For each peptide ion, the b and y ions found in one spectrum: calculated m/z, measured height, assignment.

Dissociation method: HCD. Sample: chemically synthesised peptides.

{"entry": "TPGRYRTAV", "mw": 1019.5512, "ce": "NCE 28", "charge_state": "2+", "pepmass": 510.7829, "mz": [118.086, 199.108, 366.201, 411.733, 412.230, 416.725, 452.243, 460.259, 609.336], "intensity": [18, 11, 49, 27, 20, 17, 100, 66, 49], "annotation": ["y1", "b2", "b6(2+)", "y7(2+)", "b4", "b7(2+)", "b8(2+)", "y8(2+)", "y5"]}

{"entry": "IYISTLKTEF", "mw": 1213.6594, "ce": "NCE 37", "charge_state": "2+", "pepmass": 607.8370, "mz": [166.086, 277.155, 390.239, 396.177, 477.271, 524.271, 578.318, 637.356, 738.403, 825.435, 938.519, 1101.583], "intensity": [20, 100, 6, 5, 3, 45, 3, 12, 8, 20, 9, 3], "annotation": ["y1", "b2", "b3", "y3", "b4", "y4", "b5", "y5", "y6", "y7", "y8", "y9"]}

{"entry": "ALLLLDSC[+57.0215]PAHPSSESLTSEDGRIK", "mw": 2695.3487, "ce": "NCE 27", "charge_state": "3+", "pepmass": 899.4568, "mz": [147.113, 185.128, 298.213, 411.297, 453.238, 473.319, 524.381, 639.408, 753.376, 804.421, 821.905, 905.469, 905.950, 985.965, 1029.481, 1086.995, 1143.537, 1200.079, 1256.621, 1505.744], "intensity": [4, 29, 64, 34, 4, 11, 10, 4, 11, 5, 5, 6, 41, 8, 47, 100, 94, 42, 17, 20], "annotation": ["y1", "b2", "b3", "b4", "y8(2+)", "y4", "b5", "b6", "y14(2+)", "y7", "y15(2+)", "y8", "y17(2+)", "y18(2+)", "y19(2+)", "y20(2+)", "y21(2+)", "y22(2+)", "y23(2+)", "y14"]}

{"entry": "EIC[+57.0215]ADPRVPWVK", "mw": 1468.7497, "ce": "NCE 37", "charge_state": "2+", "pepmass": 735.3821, "mz": [147.113, 243.134, 246.181, 403.165, 432.261, 441.271, 471.229, 474.202, 519.755, 529.313, 589.229, 614.319, 628.382, 670.861, 784.483, 842.383, 881.536, 941.451, 996.562, 1038.504, 1067.600, 1224.583, 1227.630, 1323.651, 1340.714], "intensity": [26, 7, 17, 4, 3, 16, 1, 1, 1, 13, 1, 3, 2, 1, 1, 6, 100, 4, 1, 1, 1, 6, 5, 1, 1], "annotation": ["y1", "b2", "y2", "b3", "y3", "y7(2+)", "b8(2+)", "b4", "b9(2+)", "y4", "b5", "y10(2+)", "y5", "y11(2+)", "y6", "b7", "y7", "b8", "y8", "b9", "y9", "b10", "y10", "b11", "y11"]}

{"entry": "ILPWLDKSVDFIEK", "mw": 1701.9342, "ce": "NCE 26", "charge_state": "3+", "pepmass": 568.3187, "mz": [147.113, 227.175, 276.155, 389.239, 483.269, 536.308, 540.782, 597.324, 651.335, 690.364, 738.890, 750.403, 795.432, 837.435, 965.530, 1080.557, 1193.641], "intensity": [1, 13, 2, 1, 1, 3, 1, 5, 3, 8, 100, 1, 4, 3, 2, 2, 3], "annotation": ["y1", "b2", "y2", "y3", "y8(2+)", "y4", "y9(2+)", "y10(2+)", "y5", "y11(2+)", "y12(2+)", "y6", "y13(2+)", "y7", "y8", "y9", "y10"]}

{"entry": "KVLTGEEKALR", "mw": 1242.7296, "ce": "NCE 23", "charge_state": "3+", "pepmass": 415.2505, "mz": [175.119, 228.171, 244.171, 288.203, 308.692, 341.255, 359.240, 401.725, 442.302, 443.256, 452.248, 478.774, 487.335, 499.324, 508.790, 535.316, 558.325, 616.378, 628.366, 757.409, 802.442, 903.489], "intensity": [2, 3, 5, 2, 19, 1, 12, 5, 1, 1, 21, 1, 5, 1, 100, 1, 90, 3, 11, 4, 4, 6], "annotation": ["y1", "b2", "y4(2+)", "y2", "y5(2+)", "b3", "y3", "y7(2+)", "b4", "b8(2+)", "y8(2+)", "b9(2+)", "y4", "b5", "y9(2+)", "b10(2+)", "y10(2+)", "y5", "b6", "b7", "y7", "y8"]}

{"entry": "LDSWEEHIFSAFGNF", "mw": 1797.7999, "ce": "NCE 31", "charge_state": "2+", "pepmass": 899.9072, "mz": [166.086, 229.118, 280.129, 316.150, 337.151, 449.190, 484.219, 502.230, 505.733, 555.256, 579.267, 622.783, 631.272, 642.288, 649.296, 658.301, 760.315, 789.357, 897.374, 1010.458, 1039.500, 1157.526, 1168.542, 1244.558, 1297.585, 1315.595, 1462.664, 1483.664, 1519.685, 1633.728], "intensity": [87, 45, 36, 16, 17, 2, 17, 3, 1, 2, 4, 4, 6, 4, 7, 3, 10, 2, 100, 72, 2, 36, 2, 19, 34, 24, 10, 1, 6, 1], "annotation": ["y1", "b2", "y2", "b3", "y3", "b7(2+)", "y4", "b4", "b8(2+)", "y5", "b9(2+)", "b10(2+)", "b5", "y6", "y11(2+)", "b11(2+)", "b6", "y7", "b7", "b8", "y9", "b9", "y10", "b10", "y11", "b11", "b12", "y12", "b13", "b14"]}

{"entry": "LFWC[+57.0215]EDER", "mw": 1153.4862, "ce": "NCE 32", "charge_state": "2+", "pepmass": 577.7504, "mz": [175.119, 261.160, 304.162, 354.634, 419.188, 447.239, 447.674, 521.208, 548.231, 708.262, 894.341, 1041.409], "intensity": [8, 14, 25, 1, 7, 2, 12, 3, 17, 61, 100, 17], "annotation": ["y1", "b2", "y2", "y5(2+)", "y3", "b3", "y6(2+)", "y7(2+)", "y4", "y5", "y6", "y7"]}

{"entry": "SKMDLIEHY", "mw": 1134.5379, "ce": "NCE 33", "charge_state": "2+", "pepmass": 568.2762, "mz": [182.081, 216.134, 319.140, 347.175, 448.183, 462.202, 477.739, 524.760, 561.267, 575.286, 674.351, 688.370, 789.378, 817.412, 920.418, 954.471], "intensity": [9, 59, 90, 20, 35, 10, 8, 21, 17, 8, 20, 6, 50, 10, 100, 4], "annotation": ["y1", "b2", "y2", "b3", "y3", "b4", "b8(2+)", "y8(2+)", "y4", "b5", "y5", "b6", "y6", "b7", "y7", "b8"]}

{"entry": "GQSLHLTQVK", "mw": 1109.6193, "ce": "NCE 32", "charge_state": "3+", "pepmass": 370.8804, "mz": [147.113, 186.087, 238.147, 246.181, 273.119, 294.689, 363.219, 374.240, 419.761, 463.277, 475.287, 588.372, 636.346, 725.430, 838.515], "intensity": [46, 21, 1, 28, 1, 1, 100, 9, 10, 14, 56, 54, 1, 22, 1], "annotation": ["y1", "b2", "y4(2+)", "y2", "b3", "y5(2+)", "y6(2+)", "y3", "y7(2+)", "y8(2+)", "y4", "y5", "b6", "y6", "y7"]}

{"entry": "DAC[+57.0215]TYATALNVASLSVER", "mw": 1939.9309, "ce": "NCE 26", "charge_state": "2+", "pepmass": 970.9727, "mz": [175.119, 347.102, 403.230, 448.150, 490.262, 690.378, 761.415, 860.484, 974.527, 1087.611, 1158.648, 1259.695, 1330.733, 1493.796, 1594.844], "intensity": [5, 11, 12, 11, 29, 28, 52, 21, 88, 84, 69, 100, 90, 40, 18], "annotation": ["y1", "b3", "y3", "b4", "y4", "y6", "y7", "y8", "y9", "y10", "y11", "y12", "y13", "y14", "y15"]}

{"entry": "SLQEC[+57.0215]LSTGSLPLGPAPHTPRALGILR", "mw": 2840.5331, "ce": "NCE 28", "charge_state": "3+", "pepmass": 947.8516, "mz": [175.119, 201.123, 329.182, 448.295, 458.225, 498.819, 615.875, 618.255, 651.394, 699.920, 728.431, 731.339, 784.973, 818.371, 833.499, 890.041, 933.557, 962.068, 976.440, 1012.592, 1056.108, 1063.472, 1112.650, 1176.557, 1192.665, 1257.187, 1321.216], "intensity": [5, 9, 14, 5, 12, 4, 16, 9, 1, 9, 20, 7, 4, 4, 100, 18, 19, 52, 2, 42, 74, 2, 30, 2, 29, 22, 5], "annotation": ["y1", "b2", "b3", "y8(2+)", "b4", "y9(2+)", "y11(2+)", "b5", "y12(2+)", "y13(2+)", "y14(2+)", "b6", "y15(2+)", "b7", "y16(2+)", "y17(2+)", "y18(2+)", "y19(2+)", "b9", "y20(2+)", "y21(2+)", "b10", "y22(2+)", "b11", "y23(2+)", "y24(2+)", "y25(2+)"]}

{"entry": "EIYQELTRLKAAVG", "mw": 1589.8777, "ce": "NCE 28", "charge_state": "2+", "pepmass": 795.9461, "mz": [175.108, 243.134, 534.256, 637.859, 673.377, 674.883, 708.896, 714.462, 731.425, 758.430, 815.510, 928.594, 1033.531, 1057.636, 1146.615, 1185.695, 1274.710], "intensity": [24, 47, 22, 28, 80, 40, 100, 11, 14, 57, 20, 20, 19, 35, 60, 21, 34], "annotation": ["y2", "b2", "b4", "b10(2+)", "b11(2+)", "y12(2+)", "b12(2+)", "y7", "y13(2+)", "b13(2+)", "y8", "y9", "b8", "y10", "b9", "y11", "b10"]}

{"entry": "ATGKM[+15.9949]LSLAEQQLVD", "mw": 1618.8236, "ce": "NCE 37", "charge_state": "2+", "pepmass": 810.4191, "mz": [134.045, 173.092, 233.113, 353.184, 358.208, 409.726, 445.244, 474.256, 505.244, 509.766, 573.795, 602.314, 618.328, 637.824, 694.366, 705.360, 818.444, 889.481, 1018.524, 1146.582, 1274.641], "intensity": [5, 57, 54, 59, 27, 24, 37, 13, 27, 43, 25, 7, 75, 33, 9, 57, 100, 86, 62, 31, 11], "annotation": ["y1", "b2", "y2", "b7(2+)", "b4", "b8(2+)", "b9(2+)", "y4", "b5", "b10(2+)", "b11(2+)", "y5", "b6", "b12(2+)", "b13(2+)", "b7", "b8", "b9", "b10", "b11", "b12"]}